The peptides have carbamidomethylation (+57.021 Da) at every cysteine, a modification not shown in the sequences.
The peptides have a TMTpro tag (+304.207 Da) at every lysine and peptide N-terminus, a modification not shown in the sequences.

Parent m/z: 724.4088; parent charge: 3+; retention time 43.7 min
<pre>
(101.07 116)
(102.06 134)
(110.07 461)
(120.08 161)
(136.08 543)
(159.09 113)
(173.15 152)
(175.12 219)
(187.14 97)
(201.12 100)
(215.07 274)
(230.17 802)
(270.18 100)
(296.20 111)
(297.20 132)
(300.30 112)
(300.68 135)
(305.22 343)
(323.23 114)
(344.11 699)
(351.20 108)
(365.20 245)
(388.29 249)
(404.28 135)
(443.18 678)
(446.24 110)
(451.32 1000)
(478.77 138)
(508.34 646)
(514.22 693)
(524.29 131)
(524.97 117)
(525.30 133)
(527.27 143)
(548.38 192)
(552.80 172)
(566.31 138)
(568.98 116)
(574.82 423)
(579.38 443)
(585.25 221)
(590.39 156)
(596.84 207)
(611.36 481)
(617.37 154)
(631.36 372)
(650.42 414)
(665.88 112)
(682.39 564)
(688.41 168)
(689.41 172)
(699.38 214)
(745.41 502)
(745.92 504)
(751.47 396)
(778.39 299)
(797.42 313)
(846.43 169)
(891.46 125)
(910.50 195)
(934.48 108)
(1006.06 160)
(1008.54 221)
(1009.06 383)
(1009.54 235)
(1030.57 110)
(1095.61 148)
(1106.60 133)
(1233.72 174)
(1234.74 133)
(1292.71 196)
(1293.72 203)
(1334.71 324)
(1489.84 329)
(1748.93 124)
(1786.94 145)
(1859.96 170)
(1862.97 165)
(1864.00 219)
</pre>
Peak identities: {"y1": 451.32, "y2": 611.36, "y3": 682.39, "y4": 797.42, "y5": 910.50, "b7^2": 524.29, "b8^2": 574.82, "b9^2": 631.36, "b11": 1489.84, "b11^2": 745.41, "y7-18": 1106.60, "b5-17": 846.43, "b7-17": 1030.57, "b8-17^2": 566.31, "imm(E)": 102.06, "whole tag": 305.22, "b11^2 M+1": 745.92}
Matches:
* GDRETLATLLDACK (confident)
Modifications: only the fixed ones
Chemical formula: C80[13C]14H161N21[15N]4O30S
Calculated mass: 2170.1913 Da
Precursor mass error: +6.1 ppm
Matched intensity: 29%
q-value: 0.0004
From protein: Ankyrin repeat domain 34A (Ankrd34a, B2RW11)
Position in protein: 122-135
Neutral mass: 2170.205 Da
Order not shown by the fragments: G1-A7

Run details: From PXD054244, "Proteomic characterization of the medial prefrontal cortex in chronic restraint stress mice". The sample originates from Mus musculus. Digestion enzyme: trypsin. These spectra were measured on Orbitrap Fusion Lumos.